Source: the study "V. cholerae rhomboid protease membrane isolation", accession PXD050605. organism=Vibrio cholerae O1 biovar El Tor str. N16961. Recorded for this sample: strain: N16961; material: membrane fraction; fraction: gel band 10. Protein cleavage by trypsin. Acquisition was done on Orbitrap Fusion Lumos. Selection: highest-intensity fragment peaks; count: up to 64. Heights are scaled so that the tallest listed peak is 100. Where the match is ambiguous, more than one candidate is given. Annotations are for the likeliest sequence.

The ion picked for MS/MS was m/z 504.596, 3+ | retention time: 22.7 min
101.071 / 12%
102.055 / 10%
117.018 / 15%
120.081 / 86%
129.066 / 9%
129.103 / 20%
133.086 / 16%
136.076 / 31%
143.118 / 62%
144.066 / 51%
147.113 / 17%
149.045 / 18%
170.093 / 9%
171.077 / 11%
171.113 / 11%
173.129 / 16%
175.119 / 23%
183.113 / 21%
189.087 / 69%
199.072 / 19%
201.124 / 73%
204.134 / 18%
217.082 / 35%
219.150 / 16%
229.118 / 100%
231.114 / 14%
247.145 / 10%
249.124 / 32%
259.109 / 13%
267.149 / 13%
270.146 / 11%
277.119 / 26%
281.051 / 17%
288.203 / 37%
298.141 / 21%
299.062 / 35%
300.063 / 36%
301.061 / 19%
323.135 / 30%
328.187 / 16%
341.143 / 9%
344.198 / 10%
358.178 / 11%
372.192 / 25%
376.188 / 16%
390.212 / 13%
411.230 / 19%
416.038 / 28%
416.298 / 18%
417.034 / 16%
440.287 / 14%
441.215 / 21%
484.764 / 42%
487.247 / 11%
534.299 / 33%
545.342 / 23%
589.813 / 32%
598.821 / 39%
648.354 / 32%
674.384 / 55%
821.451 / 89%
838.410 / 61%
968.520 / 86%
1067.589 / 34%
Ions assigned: y1 +K at 147.11, y3 +IR at 416.30, y4 +E at 545.34, y5 +E at 674.38, y6 +F at 821.45, y6²⁺ at 411.23, y7 +F at 968.52, y7²⁺ at 484.76, y8 +V at 1067.59, y8²⁺ at 534.30, y9²⁺ +E at 598.82, y10²⁺ +V at 648.35, b2 +DT at 217.08, y1-H2O at 129.10, y9-H2O²⁺ at 589.81, b2-H2O at 199.07, b3-H2O at 298.14, a2 at 189.09, int. TV-CO at 173.13, int. TV-H2O at 183.11, int. TV at 201.12, int. VF-CO at 219.15, int. VE at 229.12, int. VF at 247.15, int. FE-CO at 249.12, int. FE-H2O at 259.11, int. FE at 277.12, int. VEV at 328.19, int. EVF-H2O at 358.18, int. EVF at 376.19, Imm-E at 102.06, Imm-F at 120.08
Match: DTVEVFFEEIRK
ID confidence: 0.99
PTMs: none
Cleavages seen: 9 of 11
From protein: Integration host factor subunit alpha (ihfA, Q9KSN4)
Protein positions: 25-36
Residues whose order the peaks leave open: D1-T2, I10-R11